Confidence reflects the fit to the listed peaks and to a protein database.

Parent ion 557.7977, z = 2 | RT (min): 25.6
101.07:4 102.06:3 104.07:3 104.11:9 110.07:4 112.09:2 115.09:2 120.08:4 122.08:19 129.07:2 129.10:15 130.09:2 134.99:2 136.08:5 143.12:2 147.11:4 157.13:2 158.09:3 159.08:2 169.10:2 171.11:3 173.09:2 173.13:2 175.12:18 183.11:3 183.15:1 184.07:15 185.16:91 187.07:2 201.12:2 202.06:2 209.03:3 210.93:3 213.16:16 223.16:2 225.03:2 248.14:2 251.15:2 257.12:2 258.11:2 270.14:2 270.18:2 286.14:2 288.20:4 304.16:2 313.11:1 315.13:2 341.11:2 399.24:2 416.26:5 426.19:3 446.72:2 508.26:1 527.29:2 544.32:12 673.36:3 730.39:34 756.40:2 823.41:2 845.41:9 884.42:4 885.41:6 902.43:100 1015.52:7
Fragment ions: 175.12 -> y(1), 288.20 -> y(2), 416.26 -> y(3), 544.32 -> y(4), 673.36 -> y(5), 730.39 -> y(6), 845.41 -> y(7), 902.43 -> y(8), 1015.52 -> y(9), 508.26 -> y(9)++, 213.16 -> b(2), 270.18 -> b(3), 158.09 -> y(1)-NH3, 399.24 -> y(3)-NH3, 527.29 -> y(4)-NH3, 884.42 -> y(8)-H2O, 885.41 -> y(8)-NH3, 185.16 -> a(2), 143.12 -> internal IG-CO, 159.08 -> internal GE-CO, 171.11 -> internal IG, 187.07 -> internal GE, 257.12 -> internal QQ, 258.11 -> internal EQ, 286.14 -> internal IGD, 315.13 -> internal GEQ, 101.07 -> immonium Q, 102.06 -> immonium E, 112.09 -> immonium R-NH3
Top hit: VIGDGEQQLR - secure, 99%
Monoisotopic mass: 1113.5778 Da
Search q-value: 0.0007
Order not fixed by the main ion series: none

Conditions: Organism of origin: Macrostomum lignano. Recorded for this sample: strain: DV1. The proteins underwent trypsin digestion. The instrument in this experiment was Q Exactive; ions were fragmented by HCD.